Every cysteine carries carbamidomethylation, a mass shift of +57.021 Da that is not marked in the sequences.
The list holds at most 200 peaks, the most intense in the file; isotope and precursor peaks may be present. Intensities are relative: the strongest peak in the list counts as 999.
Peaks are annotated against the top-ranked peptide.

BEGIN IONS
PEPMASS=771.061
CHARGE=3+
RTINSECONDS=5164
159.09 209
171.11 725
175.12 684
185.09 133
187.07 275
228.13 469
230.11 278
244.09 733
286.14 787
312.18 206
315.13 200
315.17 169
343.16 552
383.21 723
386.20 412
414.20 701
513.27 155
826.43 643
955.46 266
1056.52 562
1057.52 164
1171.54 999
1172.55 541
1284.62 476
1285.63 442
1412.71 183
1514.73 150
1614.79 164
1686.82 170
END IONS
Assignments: y10 (1171.54), b3 (286.14), int DAG (244.09), b2 (171.11), y3 (383.21), b5 (414.20), y1 (175.12), y7 (826.43), y9 (1056.52), int DAGV (343.16), y10 M+1 (1172.55), y11 (1284.62), int AGV (228.13), y11 M+1 (1285.63), int TQ (230.11), int AD (187.07), y8 (955.46), imm. W (159.09), y2 (312.18), int ADAG (315.13), y12 (1412.71), y9 M+1 (1057.52), y14 (1614.79), b6 (513.27)
Assignment: VADAGVIATTQLDTEGSWLAHR
Probability correct: 99%
Formula: C100H159N29O34
Monoisotopic mass: 2310.1604 Da
Explained intensity: 91%
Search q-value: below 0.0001
Order not fixed by the main ion series: V1-A2, A4-G5, I7-A8, G16-L19

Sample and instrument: Sampled organism(s): Microbacterium sp. LEw-1055. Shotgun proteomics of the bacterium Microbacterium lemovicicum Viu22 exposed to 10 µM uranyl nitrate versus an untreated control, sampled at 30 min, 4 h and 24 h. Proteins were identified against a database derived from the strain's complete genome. The sample: strain: Viu22. Protein cleavage by trypsin. Mass spectrometer: Q Exactive HF.